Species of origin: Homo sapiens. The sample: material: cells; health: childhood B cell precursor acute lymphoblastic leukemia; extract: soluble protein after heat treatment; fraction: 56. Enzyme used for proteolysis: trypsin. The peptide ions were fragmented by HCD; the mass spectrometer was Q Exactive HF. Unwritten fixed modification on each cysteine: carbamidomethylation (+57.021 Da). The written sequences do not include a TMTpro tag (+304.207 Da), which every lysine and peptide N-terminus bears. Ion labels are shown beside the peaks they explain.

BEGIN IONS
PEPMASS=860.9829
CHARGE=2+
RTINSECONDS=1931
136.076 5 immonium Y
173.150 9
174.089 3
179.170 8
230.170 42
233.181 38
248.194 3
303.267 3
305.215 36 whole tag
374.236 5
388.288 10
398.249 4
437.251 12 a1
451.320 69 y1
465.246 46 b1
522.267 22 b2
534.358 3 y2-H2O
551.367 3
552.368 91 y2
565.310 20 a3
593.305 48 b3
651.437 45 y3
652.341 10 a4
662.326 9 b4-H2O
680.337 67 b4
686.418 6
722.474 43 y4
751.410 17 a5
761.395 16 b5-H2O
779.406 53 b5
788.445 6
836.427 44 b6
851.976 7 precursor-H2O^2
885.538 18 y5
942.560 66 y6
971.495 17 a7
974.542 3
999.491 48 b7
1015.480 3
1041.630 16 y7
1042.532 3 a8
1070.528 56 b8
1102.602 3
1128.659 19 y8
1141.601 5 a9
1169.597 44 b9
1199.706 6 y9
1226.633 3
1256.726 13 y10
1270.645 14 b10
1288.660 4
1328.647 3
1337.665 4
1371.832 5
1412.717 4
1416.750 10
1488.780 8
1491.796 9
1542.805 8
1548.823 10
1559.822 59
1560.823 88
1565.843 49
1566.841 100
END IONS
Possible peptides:
#1 CGASVGYAVTK (99%)
Error: +2.2 ppm
Intensity explained: 66%
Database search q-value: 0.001
Species: Homo sapiens
Stretches of unproven order: none